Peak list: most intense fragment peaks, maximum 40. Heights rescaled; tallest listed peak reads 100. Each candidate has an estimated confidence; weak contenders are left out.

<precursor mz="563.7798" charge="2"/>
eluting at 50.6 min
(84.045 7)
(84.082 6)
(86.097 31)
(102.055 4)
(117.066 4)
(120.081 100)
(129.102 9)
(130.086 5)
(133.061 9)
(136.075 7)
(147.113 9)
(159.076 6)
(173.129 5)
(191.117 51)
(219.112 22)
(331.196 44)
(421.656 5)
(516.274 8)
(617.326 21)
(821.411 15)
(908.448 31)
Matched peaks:
imm. Q-NH3: 84.05
imm. K-NH3: 84.08
imm. F: 120.08
y1-H2O: 129.10
y1-NH3: 130.09
y1: 147.11
int AS: 159.08
a2: 191.12
b2: 219.11
y3: 331.20
y5: 516.27
y6: 617.33
y8: 821.41
y9: 908.45
Peptide call: FASGFTGQPSK [very strong]
Mods: none; Error: -0.4 ppm; Share of listed intensity explained: 83%; Backbone bonds with an ion: 6 of 10; From protein: Uncharacterized protein (CHLRE_02g147500v5, A0A2K3E3N2); Residues: 131-141; Taxon: Chlamydomonas reinhardtii; Precursor neutral mass: 1125.545 Da; Residues whose order the peaks leave open: F1-A2, G4-F5, G7-Q8, P9-S10

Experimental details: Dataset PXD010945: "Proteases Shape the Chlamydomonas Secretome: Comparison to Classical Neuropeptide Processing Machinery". Derived from Chlamydomonas reinhardtii. Sample details: material: soluble secretome of mating gametes; extract: SDS-PAGE gel slice, tryptic digest. Proteolysis: trypsin. Data were collected on Orbitrap Fusion.